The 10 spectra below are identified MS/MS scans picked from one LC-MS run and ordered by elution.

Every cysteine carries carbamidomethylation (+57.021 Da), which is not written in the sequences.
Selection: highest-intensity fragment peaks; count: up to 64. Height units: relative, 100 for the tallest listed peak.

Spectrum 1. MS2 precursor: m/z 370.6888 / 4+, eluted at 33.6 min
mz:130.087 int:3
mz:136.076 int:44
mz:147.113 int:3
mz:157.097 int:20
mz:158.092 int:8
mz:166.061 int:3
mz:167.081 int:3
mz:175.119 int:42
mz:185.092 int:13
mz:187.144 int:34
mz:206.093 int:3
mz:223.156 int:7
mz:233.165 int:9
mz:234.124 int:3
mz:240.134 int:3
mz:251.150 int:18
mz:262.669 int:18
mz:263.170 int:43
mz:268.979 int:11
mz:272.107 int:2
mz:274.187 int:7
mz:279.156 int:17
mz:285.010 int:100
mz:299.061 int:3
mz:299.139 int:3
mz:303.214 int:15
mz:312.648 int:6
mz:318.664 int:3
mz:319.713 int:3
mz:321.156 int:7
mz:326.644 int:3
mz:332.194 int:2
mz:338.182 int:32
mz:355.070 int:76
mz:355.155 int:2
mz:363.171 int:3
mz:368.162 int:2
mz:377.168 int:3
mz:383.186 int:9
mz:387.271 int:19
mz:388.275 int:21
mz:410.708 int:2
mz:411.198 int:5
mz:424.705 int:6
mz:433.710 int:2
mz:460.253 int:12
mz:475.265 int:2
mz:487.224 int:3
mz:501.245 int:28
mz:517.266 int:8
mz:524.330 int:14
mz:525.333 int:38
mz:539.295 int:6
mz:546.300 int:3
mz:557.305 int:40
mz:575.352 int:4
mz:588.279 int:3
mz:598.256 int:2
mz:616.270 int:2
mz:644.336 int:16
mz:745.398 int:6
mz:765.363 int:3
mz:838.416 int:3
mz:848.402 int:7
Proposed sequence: LHDRNETLYYR
Posterior probability: 0.99
Calculated mass: 1478.7266 Da; Share of listed intensity explained: 26%
Assignments:
136.076	immonium Y
175.119	y_1
338.182	y_2
501.245	y_3
251.150	b_2
383.186	b_6++
158.092	y_1-NH3
848.402	b_7-H2O
223.156	a_2
321.156	y_2-NH3
424.705	b_7-H2O++
318.664	b_5++
765.363	b_6
433.710	b_7++

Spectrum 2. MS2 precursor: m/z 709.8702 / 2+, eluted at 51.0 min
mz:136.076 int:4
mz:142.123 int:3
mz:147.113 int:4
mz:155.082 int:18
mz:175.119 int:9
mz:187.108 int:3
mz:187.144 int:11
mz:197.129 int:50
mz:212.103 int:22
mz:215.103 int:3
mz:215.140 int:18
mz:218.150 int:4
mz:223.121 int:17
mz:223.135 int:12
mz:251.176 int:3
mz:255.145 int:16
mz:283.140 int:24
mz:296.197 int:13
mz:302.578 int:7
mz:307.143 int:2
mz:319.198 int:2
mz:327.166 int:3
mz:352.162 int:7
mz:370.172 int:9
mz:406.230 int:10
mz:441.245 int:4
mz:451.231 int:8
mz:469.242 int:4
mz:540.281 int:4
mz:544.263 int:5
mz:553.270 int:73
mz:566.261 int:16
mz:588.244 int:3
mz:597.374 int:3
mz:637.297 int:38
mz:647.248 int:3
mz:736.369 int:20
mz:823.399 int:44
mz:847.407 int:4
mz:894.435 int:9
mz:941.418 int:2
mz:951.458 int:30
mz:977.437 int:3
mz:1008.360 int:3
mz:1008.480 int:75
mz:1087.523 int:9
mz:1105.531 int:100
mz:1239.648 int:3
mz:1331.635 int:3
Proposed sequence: LTVPGGASVACSTAK
Posterior probability: 0.99
Calculated mass: 1417.7235 Da; Share of listed intensity explained: 83%; Taxon: Cajanus cajan
Assignments:
1105.531	y_12
1008.480	y_11
553.270	y_12++
197.129	b_2-H2O
823.399	y_8
637.297	y_6
951.458	y_10
283.140	int PGGA
212.103	int PGG
736.369	y_7
155.082	int PG
215.140	b_2
566.261	y_5
296.197	b_3-H2O
187.144	a_2
406.230	y_4
370.172	int PGGAS
894.435	y_9
1087.523	y_12-H2O
544.263	y_12-H2O++
218.150	y_2
147.113	y_1
469.242	int PGGASV
187.108	int SV
319.198	y_3

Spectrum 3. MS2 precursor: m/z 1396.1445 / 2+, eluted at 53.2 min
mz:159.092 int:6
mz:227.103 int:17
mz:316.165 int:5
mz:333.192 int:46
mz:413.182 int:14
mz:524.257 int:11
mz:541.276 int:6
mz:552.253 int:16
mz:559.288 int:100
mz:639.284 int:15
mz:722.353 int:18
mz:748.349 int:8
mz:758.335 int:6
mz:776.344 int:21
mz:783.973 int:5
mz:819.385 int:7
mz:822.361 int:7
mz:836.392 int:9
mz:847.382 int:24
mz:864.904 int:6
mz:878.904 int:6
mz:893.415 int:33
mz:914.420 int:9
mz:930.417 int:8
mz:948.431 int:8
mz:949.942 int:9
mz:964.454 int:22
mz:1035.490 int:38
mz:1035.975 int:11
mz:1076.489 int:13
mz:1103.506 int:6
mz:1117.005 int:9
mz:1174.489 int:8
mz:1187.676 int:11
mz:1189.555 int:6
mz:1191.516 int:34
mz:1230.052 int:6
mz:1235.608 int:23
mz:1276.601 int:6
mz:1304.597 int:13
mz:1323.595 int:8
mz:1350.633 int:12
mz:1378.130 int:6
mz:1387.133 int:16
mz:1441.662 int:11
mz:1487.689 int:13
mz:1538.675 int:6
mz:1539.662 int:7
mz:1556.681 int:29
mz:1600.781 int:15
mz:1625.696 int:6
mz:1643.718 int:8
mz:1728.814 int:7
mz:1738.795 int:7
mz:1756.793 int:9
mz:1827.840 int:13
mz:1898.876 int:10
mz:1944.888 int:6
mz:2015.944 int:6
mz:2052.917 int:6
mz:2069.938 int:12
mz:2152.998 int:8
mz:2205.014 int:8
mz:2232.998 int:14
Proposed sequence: VGGSNHSHATQDLHDSIAAGNYPEWK
Posterior probability: 0.99
Calculated mass: 2790.2746 Da; Share of listed intensity explained: 93%; Taxon: Cajanus cajan
Assignments:
559.288	y_4
333.192	y_2
1035.490	y_9
1191.516	b_12
893.415	y_7
1556.681	b_15
847.382	b_9
1235.608	y_11
964.454	y_8
776.344	b_8
722.353	y_5
227.103	int PE
1387.133	precursor-H2O++
552.253	b_6
639.284	b_7
1600.781	y_14
2232.998	b_22
413.182	int PEW
1304.597	b_13
1827.840	b_18
1076.489	b_11
1487.689	y_13
1350.633	y_12
2069.938	b_21
524.257	a_6
1441.662	b_14
1898.876	b_19
949.942	b_19++
1756.793	b_17
914.420	b_18++
1117.005	b_22++
836.392	y_6
1643.718	b_16
948.431	b_10
2205.014	a_22
930.417	b_10-H2O
1174.489	b_12-NH3
748.349	a_8
2152.998	y_19
822.361	b_16++
1728.814	a_17
1738.795	b_17-H2O
1539.662	b_15-NH3
819.385	a_9
1538.675	b_15-H2O
2015.944	y_18
1230.052	b_24++
758.335	b_8-H2O
2052.917	b_21-NH3
878.904	b_17++
541.276	y_4-H2O
1625.696	b_16-H2O
159.092	immonium W
1276.601	a_13
316.165	y_2-NH3

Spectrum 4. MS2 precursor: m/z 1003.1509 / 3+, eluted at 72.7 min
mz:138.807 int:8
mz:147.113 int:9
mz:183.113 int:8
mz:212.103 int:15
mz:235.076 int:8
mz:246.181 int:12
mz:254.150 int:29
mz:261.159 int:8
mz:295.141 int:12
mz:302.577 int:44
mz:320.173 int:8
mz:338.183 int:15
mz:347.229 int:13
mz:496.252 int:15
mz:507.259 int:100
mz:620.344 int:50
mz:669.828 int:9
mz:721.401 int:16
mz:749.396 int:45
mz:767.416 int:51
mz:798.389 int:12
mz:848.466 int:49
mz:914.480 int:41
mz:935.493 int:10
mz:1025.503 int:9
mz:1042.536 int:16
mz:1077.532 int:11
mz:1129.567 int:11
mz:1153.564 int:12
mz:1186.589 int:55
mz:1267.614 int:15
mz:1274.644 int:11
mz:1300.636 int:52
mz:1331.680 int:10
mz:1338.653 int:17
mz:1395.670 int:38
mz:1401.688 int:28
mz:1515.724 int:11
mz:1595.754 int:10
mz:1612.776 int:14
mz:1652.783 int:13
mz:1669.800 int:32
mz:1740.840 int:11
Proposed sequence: LSHTGPGVVSM(ox)ANAGPNTNGSQFFICTVK
Posterior probability: 0.99
Calculated mass: 3006.4328 Da; Share of listed intensity explained: 92%; Taxon: Cajanus cajan
Assignments:
507.259	y_4
1186.589	y_10
1300.636	y_11
767.416	y_6
620.344	y_5
848.466	b_9
749.396	b_8
914.480	y_7
1395.670	b_15
1669.800	y_15
254.150	int PGV
1401.688	y_12
1338.653	b_14
721.401	a_8
1042.536	y_8
1267.614	b_13
338.183	b_3
496.252	b_5
212.103	int PN
1612.776	y_14
347.229	y_3
1652.783	y_15-NH3
1153.564	b_12
798.389	y_14-NH3++
246.181	y_2
1515.724	y_13
1129.567	y_9
1740.840	y_16
1274.644	b_14-CH4SO
935.493	b_10
1595.754	y_14-NH3
1331.680	b_15-CH4SO
1025.503	y_8-NH3
147.113	y_1
669.828	b_14++
183.113	b_2-H2O
261.159	int FI
320.173	b_3-H2O
235.076	int SM(ox)

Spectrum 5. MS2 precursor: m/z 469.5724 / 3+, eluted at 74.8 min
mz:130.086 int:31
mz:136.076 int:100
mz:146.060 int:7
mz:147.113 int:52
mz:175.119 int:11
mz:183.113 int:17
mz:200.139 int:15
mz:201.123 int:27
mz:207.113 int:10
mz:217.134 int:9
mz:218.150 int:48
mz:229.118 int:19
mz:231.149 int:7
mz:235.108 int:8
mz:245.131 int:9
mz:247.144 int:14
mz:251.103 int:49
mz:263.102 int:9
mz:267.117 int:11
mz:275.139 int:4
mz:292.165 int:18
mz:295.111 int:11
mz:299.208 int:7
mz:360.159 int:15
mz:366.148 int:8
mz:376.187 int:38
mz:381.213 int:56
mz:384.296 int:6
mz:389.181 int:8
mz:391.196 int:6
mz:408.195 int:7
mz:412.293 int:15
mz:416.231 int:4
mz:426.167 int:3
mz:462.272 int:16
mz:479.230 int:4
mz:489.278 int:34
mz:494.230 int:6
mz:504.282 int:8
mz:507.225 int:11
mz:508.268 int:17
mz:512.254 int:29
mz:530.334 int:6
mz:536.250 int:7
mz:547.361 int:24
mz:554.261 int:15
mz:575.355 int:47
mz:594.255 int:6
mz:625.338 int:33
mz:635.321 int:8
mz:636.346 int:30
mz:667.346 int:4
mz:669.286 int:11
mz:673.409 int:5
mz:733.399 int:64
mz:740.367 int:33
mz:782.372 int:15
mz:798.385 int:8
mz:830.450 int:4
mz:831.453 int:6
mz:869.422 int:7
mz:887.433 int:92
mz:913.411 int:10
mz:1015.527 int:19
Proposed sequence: IDYKFDLMYAK
Posterior probability: 0.99
Calculated mass: 1405.6952 Da; Share of listed intensity explained: 64%; Taxon: Cajanus cajan
Assignments:
136.076	immonium Y
887.433	y_7
381.213	y_3
147.113	y_1
218.150	y_2
376.187	int FDL
740.367	y_6
625.338	y_5
130.086	y_1-NH3
512.254	y_4
201.123	a_2
229.118	b_2
1015.527	y_8
292.165	int YK
508.268	y_8++
360.159	int DLM
782.372	b_6
554.261	int DYKF
200.139	y_2-H2O
267.117	int MY-CO
507.225	int FDLM
295.111	int MY
207.113	int YA-CO
263.102	int FD
245.131	int LM
235.108	int YA
366.148	int MYA
504.282	int KFDL
869.422	y_7-H2O
408.195	int LMY
391.196	int KFD
479.230	int LMYA
667.346	b_5
Likely also present: KGLIYPPFSNIR, 3+, precursor 468.94. Ions: y_1 175.119, b_3 299.208, b_4 412.293, y_4 489.278, b_5 575.355, y_5 636.346, y_6 733.399, y_7 830.450

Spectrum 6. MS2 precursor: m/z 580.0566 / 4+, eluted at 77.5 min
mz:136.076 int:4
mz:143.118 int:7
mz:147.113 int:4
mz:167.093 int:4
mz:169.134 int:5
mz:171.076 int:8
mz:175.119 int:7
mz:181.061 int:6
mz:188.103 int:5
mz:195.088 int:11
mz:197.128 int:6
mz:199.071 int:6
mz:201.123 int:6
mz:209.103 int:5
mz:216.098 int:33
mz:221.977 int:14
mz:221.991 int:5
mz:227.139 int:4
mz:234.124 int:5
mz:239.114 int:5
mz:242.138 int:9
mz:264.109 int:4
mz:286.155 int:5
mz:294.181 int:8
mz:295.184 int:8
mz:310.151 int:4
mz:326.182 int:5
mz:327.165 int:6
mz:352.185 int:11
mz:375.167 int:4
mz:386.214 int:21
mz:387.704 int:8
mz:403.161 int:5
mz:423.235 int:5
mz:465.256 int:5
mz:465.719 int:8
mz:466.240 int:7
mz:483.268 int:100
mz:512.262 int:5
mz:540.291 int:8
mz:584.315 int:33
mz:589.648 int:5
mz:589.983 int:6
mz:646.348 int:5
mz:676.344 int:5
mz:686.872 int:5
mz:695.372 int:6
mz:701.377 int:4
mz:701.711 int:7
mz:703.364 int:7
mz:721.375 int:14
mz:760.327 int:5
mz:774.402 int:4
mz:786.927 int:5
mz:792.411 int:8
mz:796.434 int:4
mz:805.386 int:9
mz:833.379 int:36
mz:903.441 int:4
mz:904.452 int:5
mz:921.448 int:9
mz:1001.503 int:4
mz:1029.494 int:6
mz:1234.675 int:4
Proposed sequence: TNFGIGHSIKDLLEAHTPPGGR
Posterior probability: 0.90
Calculated mass: 2316.1975 Da; Share of listed intensity explained: 59%
Assignments:
483.268	y_5
216.098	b_2
584.315	y_6
386.214	y_4
721.375	y_7
352.185	y_7-H2O++
195.088	int GH
242.138	y_5++
921.448	y_9
792.411	y_8
387.704	y_8-H2O++
175.119	y_1
703.364	y_7-H2O
701.711	y_20+++ isotope
466.240	y_5-NH3
201.123	int SI
199.071	b_2-NH3
239.114	int HT
686.872	y_13-H2O++
403.161	b_4-NH3
209.103	int AH
786.927	y_15-H2O++
188.103	a_2
701.377	y_20+++
903.441	y_9-H2O
310.151	int AHT
167.093	int GH-CO
774.402	y_8-H2O

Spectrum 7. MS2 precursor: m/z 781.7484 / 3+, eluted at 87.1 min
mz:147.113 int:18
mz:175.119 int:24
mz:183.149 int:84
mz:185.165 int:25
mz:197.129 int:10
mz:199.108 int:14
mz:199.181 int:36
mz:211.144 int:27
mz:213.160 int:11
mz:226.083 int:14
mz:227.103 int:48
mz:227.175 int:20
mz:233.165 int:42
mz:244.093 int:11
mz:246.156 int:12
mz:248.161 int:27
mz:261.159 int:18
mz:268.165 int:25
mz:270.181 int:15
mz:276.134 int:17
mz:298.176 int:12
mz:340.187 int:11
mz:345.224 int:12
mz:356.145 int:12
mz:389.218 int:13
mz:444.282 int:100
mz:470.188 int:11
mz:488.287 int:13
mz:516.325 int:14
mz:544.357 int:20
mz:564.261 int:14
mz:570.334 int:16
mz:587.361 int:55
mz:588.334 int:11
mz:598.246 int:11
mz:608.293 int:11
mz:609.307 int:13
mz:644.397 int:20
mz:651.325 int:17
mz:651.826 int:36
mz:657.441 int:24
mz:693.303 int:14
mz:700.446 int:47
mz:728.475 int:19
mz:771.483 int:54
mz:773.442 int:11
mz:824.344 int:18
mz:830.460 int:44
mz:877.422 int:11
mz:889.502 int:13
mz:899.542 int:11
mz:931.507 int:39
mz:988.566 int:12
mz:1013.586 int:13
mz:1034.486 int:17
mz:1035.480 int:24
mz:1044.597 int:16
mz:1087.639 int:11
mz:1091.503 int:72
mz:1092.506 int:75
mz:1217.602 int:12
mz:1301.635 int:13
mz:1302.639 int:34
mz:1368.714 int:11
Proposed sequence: LLEGDALSVDQSALTGESLPVTK
Posterior probability: 0.90
Calculated mass: 2342.2217 Da; Share of listed intensity explained: 24%; Taxon: Cajanus cajan
Assignments:
444.282	y_4
830.460	y_8
931.507	y_9
199.181	a_2
248.161	y_2
644.397	y_6
227.175	b_2
147.113	y_1
1044.597	y_10
270.181	y_5-H2O++
298.176	int SLP
244.093	int GDA
773.442	y_7

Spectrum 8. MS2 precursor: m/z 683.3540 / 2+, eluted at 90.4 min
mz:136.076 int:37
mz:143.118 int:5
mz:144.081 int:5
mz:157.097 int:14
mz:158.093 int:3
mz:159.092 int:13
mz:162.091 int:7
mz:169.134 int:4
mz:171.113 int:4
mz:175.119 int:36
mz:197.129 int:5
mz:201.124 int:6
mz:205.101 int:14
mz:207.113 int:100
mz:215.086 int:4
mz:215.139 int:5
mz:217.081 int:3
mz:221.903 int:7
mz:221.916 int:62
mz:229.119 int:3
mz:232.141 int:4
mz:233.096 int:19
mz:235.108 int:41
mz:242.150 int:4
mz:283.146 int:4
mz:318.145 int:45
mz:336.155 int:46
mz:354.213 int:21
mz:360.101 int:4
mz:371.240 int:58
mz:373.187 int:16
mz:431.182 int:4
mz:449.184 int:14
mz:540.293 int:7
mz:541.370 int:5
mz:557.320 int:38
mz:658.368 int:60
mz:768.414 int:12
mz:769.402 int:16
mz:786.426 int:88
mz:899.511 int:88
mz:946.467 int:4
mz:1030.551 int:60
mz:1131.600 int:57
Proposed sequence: SFTMLQTWPVR
Posterior probability: 0.99
Calculated mass: 1364.6911 Da; Share of listed intensity explained: 82%; Taxon: Cajanus cajan
Assignments:
207.113	a_2
786.426	y_6
899.511	y_7
658.368	y_5
1030.551	y_8
371.240	y_3
1131.600	y_9
336.155	b_3
318.145	b_3-H2O
235.108	b_2
557.320	y_4
175.119	y_1
354.213	y_3-NH3
233.096	int TM
373.187	int MLQ
769.402	y_6-NH3
449.184	b_4-H2O
205.101	int TM-CO
159.092	immonium W
768.414	y_6-H2O
540.293	y_4-NH3
197.129	int PV
242.150	int LQ
169.134	int PV-CO
215.086	int TM-H2O
158.093	y_1-NH3

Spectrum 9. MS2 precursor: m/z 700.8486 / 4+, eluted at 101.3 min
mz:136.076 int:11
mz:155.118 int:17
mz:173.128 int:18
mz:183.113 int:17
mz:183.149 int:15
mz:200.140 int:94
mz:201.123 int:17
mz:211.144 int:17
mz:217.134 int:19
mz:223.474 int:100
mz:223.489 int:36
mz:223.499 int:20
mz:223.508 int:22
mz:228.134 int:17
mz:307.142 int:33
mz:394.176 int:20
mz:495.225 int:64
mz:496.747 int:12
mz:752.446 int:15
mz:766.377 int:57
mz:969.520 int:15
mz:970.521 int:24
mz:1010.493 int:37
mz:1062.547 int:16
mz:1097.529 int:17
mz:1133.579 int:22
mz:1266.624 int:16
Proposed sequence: NLDDSIGDDKLKELFSPFGTITSCK
Posterior probability: 0.90
Calculated mass: 2799.3637 Da; Share of listed intensity explained: 53%; Taxon: Cajanus cajan
Assignments:
200.140	a_2
495.225	y_4
766.377	y_7
1010.493	y_9
307.142	y_2
394.176	y_3
173.128	int SI-CO
1097.529	y_10
228.134	b_2
201.123	int SI
183.113	int SI-H2O
496.747	y_9-H2O++

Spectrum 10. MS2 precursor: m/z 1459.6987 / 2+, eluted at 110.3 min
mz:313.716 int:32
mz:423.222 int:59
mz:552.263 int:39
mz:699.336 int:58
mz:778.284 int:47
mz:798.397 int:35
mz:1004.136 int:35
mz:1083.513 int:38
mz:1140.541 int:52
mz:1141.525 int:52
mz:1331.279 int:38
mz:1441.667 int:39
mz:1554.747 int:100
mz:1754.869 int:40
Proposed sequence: SFSEELDKTQTVIWNGPMGVFEFEK
Posterior probability: 0.90
Calculated mass: 2917.3844 Da; Share of listed intensity explained: 42%; Taxon: Cajanus cajan
Assignments:
423.222	y_3
699.336	y_5
1140.541	y_10
552.263	y_4
1083.513	y_9
798.397	y_6

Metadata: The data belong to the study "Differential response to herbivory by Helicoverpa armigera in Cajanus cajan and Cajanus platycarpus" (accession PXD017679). The sample was obtained from Cajanus cajan. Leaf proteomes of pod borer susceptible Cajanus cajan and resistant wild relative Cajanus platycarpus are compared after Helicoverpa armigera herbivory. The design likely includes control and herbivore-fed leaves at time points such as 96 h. Protein cleavage by trypsin. Mass spectrometer: Q Exactive HF.